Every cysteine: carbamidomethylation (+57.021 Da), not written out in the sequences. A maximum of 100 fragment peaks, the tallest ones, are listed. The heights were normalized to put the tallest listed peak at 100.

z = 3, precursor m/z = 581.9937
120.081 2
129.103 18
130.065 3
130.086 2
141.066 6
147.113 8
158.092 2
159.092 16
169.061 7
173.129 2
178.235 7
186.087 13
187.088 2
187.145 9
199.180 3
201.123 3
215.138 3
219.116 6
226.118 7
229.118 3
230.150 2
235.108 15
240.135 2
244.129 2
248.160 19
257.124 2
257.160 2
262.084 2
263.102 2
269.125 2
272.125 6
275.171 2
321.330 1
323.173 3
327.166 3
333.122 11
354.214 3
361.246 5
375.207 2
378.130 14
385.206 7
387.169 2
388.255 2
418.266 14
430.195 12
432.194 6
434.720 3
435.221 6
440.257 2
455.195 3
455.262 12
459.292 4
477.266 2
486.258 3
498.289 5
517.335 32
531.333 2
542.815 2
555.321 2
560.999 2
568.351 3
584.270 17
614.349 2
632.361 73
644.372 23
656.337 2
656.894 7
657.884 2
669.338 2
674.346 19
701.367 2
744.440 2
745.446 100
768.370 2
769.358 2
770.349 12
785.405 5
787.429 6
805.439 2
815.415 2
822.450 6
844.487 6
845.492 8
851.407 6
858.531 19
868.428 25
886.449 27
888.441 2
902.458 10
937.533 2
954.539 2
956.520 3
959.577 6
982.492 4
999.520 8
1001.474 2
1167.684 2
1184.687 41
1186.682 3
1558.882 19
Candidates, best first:
1) ANM[+15.9949]VKPGATIIDVGITK, probability 0.99
Mods: oxidation on M3
Matched intensity: 65%
Organism: Trichoplusia ni
Order not shown by the fragments: A1-N2, P6-A8
Ion assignments: y1 (147.113), y2 (248.160), y3 (361.246), y4 (418.266), y5 (517.335), y6 (632.361), y7 (745.446), y8 (858.531), y9 (959.577), y12 (1184.687), y13(2+) (656.894), y15 (1558.882), b2 (186.087), b3 (333.122), b4 (432.194), b8 (785.405), b9 (886.449), b10 (999.520), y1-H2O (129.103), y1-NH3 (130.086), y2-H2O (230.150), y4-NH3(2+) (201.123), y6-H2O (614.349), b2-NH3 (169.061), b3-CH4SO (269.125), b8-NH3 (768.370), b9-CH4SO (822.450), b9-H2O (868.428), b9-H2O(2+) (434.720), b10-NH3 (982.492), a2 (158.092), int. TI-CO (187.145), int. TI (215.138), int. PGA (226.118), int. ID (229.118), int. NM[+15.9949] (262.084), int. DVG (272.125), int. PGAT (327.166), int. KPGA (354.214), int. M[+15.9949]VK (375.207), int. IDVG (385.206), b2 iso1 (187.088)

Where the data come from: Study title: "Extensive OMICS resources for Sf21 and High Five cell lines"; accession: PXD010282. Species listed for the study: Spodoptera frugiperda and Trichoplusia ni. Proteins were subjected to digestion with trypsin. These are deconvoluted peaks, so an ion of higher charge, the precursor included, can appear at its 1+ m/z.